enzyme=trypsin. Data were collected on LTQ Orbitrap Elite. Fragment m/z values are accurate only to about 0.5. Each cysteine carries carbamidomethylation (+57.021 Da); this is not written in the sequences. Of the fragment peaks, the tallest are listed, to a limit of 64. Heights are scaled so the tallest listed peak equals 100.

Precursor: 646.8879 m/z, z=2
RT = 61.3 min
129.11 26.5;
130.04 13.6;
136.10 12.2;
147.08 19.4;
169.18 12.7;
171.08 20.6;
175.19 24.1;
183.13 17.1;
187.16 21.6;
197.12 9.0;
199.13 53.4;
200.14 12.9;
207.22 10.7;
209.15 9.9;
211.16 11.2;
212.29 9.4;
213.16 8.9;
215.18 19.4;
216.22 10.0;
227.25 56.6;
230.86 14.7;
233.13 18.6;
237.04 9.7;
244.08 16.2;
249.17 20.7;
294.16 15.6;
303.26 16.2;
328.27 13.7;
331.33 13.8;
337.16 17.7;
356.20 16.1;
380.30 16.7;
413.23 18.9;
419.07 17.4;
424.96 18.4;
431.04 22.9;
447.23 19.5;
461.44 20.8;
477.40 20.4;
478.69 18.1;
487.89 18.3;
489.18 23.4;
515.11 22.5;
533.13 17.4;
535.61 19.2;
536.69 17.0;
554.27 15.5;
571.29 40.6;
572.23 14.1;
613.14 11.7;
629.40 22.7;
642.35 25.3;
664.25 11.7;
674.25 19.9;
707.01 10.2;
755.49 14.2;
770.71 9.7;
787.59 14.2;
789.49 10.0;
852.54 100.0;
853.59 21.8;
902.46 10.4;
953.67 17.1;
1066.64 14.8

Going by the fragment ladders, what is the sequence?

From precursor m/z 646.8879 and charge 2+, the neutral mass comes to 1291.761 Da.

For the y series, read from the C-terminus and start from water plus a proton (19.018):
y1 175.19: +156.17 = R
y2 303.26: +128.07 = K/Q
y(n) 571.29: +268.03 = a gap consistent with H + M
y(n) 642.35: +71.06 = A
y(n) 755.49: +113.14 = L/I
y(n) 852.54: +97.05 = P
y(n) 953.67: +101.13 = T
y(n) 1066.64: +112.97 = L/I
From the last y ion to the intact peptide (MH+): 226.13 = a gap consistent with E + P, or L/I + L/I

What the steps support is [226.13 Da]LTPLA[268.03 Da](K/Q)R; they leave the rest open. I and L are not distinguished.

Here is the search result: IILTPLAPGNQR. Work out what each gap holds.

II accounts for the 226.13 gap (calc. 226.168).
PGN accounts for the 268.03 gap (calc. 268.117).
The whole peptide comes to 1291.761 Da, against 1291.761 measured.

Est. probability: 99%
Fragment matches: {"y1": 175.19, "a2": 199.13, "b2-H2O": 209.15, "b2": 227.25, "y2": 303.26, "y9^2": 477.40, "y5": 571.29, "y5 iso1": 572.23, "y6": 642.35, "y7": 755.49, "y8": 852.54, "y8 iso1": 853.59, "y9": 953.67, "y10": 1066.64}